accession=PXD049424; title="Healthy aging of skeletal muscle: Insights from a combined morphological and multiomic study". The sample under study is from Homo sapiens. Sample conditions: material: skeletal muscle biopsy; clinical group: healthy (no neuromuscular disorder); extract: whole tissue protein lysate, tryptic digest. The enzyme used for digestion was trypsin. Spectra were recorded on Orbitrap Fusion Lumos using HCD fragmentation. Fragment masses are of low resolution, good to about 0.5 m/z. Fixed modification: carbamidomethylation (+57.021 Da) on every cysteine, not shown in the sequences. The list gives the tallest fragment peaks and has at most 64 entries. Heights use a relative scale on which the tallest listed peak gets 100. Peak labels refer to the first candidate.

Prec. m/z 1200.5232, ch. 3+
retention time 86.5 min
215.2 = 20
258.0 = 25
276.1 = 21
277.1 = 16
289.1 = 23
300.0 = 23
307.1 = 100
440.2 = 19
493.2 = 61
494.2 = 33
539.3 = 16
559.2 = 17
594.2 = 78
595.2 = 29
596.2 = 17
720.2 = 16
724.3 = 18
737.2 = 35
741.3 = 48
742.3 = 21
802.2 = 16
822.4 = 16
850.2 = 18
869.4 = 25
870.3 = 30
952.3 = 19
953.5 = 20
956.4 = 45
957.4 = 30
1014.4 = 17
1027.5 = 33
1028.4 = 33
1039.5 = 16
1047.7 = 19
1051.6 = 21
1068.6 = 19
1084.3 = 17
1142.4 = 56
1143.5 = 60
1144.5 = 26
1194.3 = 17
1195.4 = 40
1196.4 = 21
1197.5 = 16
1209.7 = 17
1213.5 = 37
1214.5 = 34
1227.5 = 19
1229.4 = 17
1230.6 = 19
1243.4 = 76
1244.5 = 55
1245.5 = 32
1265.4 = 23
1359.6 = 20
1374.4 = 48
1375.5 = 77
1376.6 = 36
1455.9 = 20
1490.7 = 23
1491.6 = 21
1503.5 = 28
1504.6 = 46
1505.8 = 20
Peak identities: 215.2 a2, 289.1 y2-H2O, 307.1 y2, 440.2 b5-H2O, 493.2 y3, 539.3 b6-H2O, 594.2 y4, 595.2 y4 M+1, 724.3 y5-NH3, 741.3 y5, 742.3 y5 M+1, 869.4 y6, 956.4 y7, 957.4 y7 M+1, 1027.5 y8, 1142.4 y9, 1213.5 b12, 1214.5 b12 M+1, 1229.4 b22^2, 1243.4 y10, 1244.5 y10 M+1, 1359.6 b13-NH3, 1374.4 y11, 1503.5 y12
Leading candidate: EISAGVDEQGNIYLGFDCQEMTDASQFTWCK
Est. probability: 90%
Competing matches: -
Modified residues: only the fixed ones | Molecular formula: C154H227N39O55S3 | Monoisotopic mass: 3598.5327 Da | Precursor mass error: +4.2 ppm | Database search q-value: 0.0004 | Protein: Myomesin-2 (MYOM2, P54296) | Location: 915-945 | Species: Homo sapiens | Stretches of unproven order: E1-I12, Y13-Q19, C30-K31